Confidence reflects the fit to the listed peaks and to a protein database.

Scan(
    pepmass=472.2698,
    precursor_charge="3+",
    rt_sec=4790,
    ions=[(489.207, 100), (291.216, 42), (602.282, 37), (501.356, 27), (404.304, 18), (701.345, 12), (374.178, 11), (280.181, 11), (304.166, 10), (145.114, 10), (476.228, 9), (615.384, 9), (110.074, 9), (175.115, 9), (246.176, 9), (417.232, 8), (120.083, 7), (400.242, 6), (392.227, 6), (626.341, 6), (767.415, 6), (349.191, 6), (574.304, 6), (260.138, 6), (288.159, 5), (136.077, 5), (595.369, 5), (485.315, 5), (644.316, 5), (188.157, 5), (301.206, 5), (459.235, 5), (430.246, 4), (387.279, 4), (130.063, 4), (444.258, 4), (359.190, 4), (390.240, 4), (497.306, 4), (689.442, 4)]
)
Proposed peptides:
1. (itraq4)-DNDLVVNPLK(itraq4) | confident, 99%
Chemical formula: C57[13C]6H107N15[15N]2O19 | Theoretical neutral mass: 1413.8071 Da | Precursor error: -13.8 ppm | Matched intensity: 59% | Bond coverage: 9 of 9 | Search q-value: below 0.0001 | Order not fixed by the main ion series: none
Peaks accounted for: [(291.216, "y1"), (404.304, "y2"), (501.356, "y3"), (615.384, "y4"), (260.138, "b1"), (374.178, "b2"), (489.207, "b3"), (602.282, "b4"), (701.345, "b5"), (387.279, "y2-NH3")]

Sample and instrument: Sample organism: Acidithiobacillus ferrooxidans ATCC 53993. Experimental condition: strain: ATCC 53993; material: cells; itraq mix: control (114), adapted to 100 mM CdSO4 (115), 60 min shock in 75 mM CdSO4 (116). Digestion of the proteins employed trypsin. The measurements were made on TripleTOF 5600.